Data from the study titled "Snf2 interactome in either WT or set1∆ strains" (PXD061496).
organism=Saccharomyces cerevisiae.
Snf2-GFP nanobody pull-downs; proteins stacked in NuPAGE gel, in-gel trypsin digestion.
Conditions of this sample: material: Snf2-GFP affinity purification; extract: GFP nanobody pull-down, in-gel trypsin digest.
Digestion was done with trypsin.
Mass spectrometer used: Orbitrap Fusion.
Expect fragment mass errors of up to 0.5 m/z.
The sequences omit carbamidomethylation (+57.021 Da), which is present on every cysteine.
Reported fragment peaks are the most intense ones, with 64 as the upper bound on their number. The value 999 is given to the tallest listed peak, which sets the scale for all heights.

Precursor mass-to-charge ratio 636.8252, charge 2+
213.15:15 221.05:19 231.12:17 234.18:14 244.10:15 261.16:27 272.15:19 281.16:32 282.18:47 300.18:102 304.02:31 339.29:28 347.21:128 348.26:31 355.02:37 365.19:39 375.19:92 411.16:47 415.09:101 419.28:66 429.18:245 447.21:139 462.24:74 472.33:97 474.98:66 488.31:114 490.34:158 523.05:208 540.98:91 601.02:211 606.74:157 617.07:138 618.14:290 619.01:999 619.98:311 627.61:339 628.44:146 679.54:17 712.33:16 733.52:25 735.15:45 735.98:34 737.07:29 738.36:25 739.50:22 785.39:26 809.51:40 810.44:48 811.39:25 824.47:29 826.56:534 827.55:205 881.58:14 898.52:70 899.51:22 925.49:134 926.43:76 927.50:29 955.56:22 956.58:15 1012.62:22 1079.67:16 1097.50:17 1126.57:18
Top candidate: (+27.99)-STTEPIQLNNK
Confidence: 50%
Not ruled out: STT(+27.99)EPIQLNNK, 15%; ST(+27.99)TEPIQLNNK, 10%; S(+27.99)TTEPIQLNNK, 10%
Too few site-determining ions to place the modification firmly.
Neutral mass: 1271.636 Da
Matched peaks under the best match: 261.16 = y2, 300.18 = b3-H2O, 365.19 = y6^2, 375.19 = y3, 419.28 = a4, 429.18 = b4-H2O, 447.21 = b4, 488.31 = y4, 627.61 = precursor-H2O^2, 785.39 = b7, 809.51 = y7-NH3, 826.56 = y7, 827.55 = y7 13C, 898.52 = b8, 899.51 = b8 13C, 955.56 = y8, 956.58 = y8 13C, 1012.62 = b9, 1126.57 = b10